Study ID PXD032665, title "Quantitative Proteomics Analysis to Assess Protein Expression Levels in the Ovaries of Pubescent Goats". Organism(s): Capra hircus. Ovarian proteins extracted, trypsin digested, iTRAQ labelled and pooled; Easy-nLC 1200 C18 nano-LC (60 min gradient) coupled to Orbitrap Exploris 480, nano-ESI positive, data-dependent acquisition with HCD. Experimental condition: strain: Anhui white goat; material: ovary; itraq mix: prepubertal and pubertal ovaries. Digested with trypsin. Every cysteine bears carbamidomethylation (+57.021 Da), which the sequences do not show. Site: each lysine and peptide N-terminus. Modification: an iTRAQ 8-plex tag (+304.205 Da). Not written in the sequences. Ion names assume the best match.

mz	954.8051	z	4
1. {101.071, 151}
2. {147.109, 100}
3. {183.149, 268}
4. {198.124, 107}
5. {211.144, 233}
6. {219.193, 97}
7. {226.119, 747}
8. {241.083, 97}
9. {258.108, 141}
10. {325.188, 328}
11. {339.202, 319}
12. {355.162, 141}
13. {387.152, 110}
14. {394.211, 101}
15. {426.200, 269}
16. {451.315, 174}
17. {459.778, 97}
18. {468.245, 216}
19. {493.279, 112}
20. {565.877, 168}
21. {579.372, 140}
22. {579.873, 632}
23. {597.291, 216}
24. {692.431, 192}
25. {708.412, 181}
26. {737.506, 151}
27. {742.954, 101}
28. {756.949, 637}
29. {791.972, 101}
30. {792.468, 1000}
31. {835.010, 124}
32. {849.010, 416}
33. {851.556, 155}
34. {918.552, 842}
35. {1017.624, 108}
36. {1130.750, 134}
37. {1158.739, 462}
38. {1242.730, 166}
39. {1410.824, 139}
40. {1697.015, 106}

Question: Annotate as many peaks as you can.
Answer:
immonium Q: 101.07
int(PL-CO): 183.15
int(PQ-CO): 198.12
int(PL): 211.14
int(PQ): 226.12
int(QE): 258.11
int(PQV): 325.19
int(LPQ): 339.20
int(PQE): 355.16
int(QEE): 387.15
y1: 451.32
y5++: 459.78
int(LPQE): 468.25
y2: 579.37
b6++: 579.87
b8++: 692.43
y3: 708.41
b1: 737.51
b9++: 756.95
b10++: 792.47
b11++: 849.01
b3: 851.56
y5: 918.55
y6: 1017.62
a6: 1130.75
b6: 1158.74
y8: 1242.73
y10: 1410.82
b11: 1697.02

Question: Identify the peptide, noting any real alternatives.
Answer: KGGPPLPQEAIPLQEELPAPQVPIEQK - 0.99

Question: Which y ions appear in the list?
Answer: y1, y2, y3, y5, y6, y8 and y10.

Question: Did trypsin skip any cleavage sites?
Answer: Yes; the enzyme missed 1, after K1.

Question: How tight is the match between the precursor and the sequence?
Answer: The calculated m/z is 954.8064, so the error is -1.4 ppm.

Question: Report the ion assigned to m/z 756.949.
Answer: The peak at m/z 756.949 is the ion b9++, which here means the first 9 residues (KGGPPLPQE), charge 2+.